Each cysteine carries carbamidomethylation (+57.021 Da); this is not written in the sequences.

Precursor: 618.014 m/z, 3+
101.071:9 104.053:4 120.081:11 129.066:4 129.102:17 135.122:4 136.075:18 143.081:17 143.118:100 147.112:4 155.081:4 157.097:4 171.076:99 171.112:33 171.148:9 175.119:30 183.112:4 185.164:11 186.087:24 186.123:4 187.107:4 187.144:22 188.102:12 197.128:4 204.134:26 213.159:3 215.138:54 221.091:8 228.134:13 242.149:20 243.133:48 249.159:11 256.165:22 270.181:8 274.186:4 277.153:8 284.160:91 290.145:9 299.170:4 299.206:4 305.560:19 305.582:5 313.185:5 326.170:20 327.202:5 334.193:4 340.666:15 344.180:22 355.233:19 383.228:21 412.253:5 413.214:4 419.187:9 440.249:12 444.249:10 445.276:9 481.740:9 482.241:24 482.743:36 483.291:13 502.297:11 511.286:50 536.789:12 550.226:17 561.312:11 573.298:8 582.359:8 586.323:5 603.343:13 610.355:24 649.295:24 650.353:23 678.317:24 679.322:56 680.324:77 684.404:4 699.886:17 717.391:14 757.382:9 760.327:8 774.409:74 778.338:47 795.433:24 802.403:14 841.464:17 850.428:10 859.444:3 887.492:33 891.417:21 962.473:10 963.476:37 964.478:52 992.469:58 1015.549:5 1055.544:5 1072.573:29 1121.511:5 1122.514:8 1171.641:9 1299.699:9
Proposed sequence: GIP(ox)GIVGAVGQIGNTGP(ox)KGK
P(correct): 70%
Other contenders: something unlisted (confidence 30%)
Precursor neutral mass: 1851.020 Da
Matched peaks:
imm(Q)	101.071
y1-H2O	129.102
a2	143.118
y1	147.112
b2	171.112
y2-H2O	186.123
y2-NH3	187.107
y2	204.134
int(VGA)	228.134
a3	256.165
int(GIV)	270.181
b3	284.160
int(GQI)	299.170
int(GIVG)	327.202
int(P(ox)GIV)	383.228
int(QIGN)	413.214
int(P(ox)GIVG)	440.249
y9++	444.249
y4	445.276
y5	502.297
int(P(ox)GIVGA)	511.286
y11++	536.789
y18+++	561.312
a7	582.359
y12++	586.323
y6	603.343
b7	610.355
y14++	650.353
y15++	699.886
y7	717.391
y8-NH3	757.382
y8	774.409
y18++	841.464
y9	887.492
y10	1015.549
y11-NH3	1055.544
y11	1072.573
y12	1171.641
y14	1299.699

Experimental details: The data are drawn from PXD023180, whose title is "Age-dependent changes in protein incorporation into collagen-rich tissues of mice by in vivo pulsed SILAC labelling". Species sampled: Mus musculus. Peptides were produced with trypsin as the protease. The peptide ions were fragmented by HCD.